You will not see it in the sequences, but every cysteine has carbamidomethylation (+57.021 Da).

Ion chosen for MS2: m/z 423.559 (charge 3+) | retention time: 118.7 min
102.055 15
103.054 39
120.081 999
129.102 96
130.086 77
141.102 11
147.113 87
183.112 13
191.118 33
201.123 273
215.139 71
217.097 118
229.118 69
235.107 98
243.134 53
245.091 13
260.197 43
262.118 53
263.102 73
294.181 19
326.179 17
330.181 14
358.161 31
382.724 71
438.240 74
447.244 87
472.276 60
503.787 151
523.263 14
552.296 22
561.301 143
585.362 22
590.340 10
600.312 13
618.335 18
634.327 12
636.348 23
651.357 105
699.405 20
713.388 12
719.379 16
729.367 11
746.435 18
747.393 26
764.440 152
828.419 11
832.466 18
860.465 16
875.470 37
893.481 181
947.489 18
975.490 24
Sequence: FDIEIGRGSFK (very likely, 85%); or FDIELGRGSFK (long shot, 15%)
Chemical formula: C58H89N15O17
Calculated monoisotopic mass: 1267.6561 Da
Stretches of unproven order: G6-S9
Explained peaks (top candidate): imm. E (102.055), imm. F (120.081), y1-H2O (129.102), y1-NH3 (130.086), y1 (147.113), int DI-CO (201.123), int IE-CO (215.139), int DI (229.118), a2 (235.107), int IE (243.134), b2-H2O (245.091), b2 (263.102), y2 (294.181), y6²⁺ (326.179), int DIE (358.161), y7²⁺ (382.724), y8²⁺ (447.244), y9²⁺ (503.787), y10-H2O²⁺ (552.296), y10²⁺ (561.301), y6-NH3 (634.327), y6 (651.357), y7-H2O (746.435), y7 (764.440), y8-H2O (875.470), y8 (893.481), a9 (947.489), b9 (975.490)

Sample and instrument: The sample was obtained from Homo sapiens. Experimental condition: material: brain; extract: sarkosyl-insoluble fraction; clinical group: Parkinson's disease; method: label-free LC-MS/MS, Q Exactive Plus. The protease used was trypsin. Fragmentation type: HCD.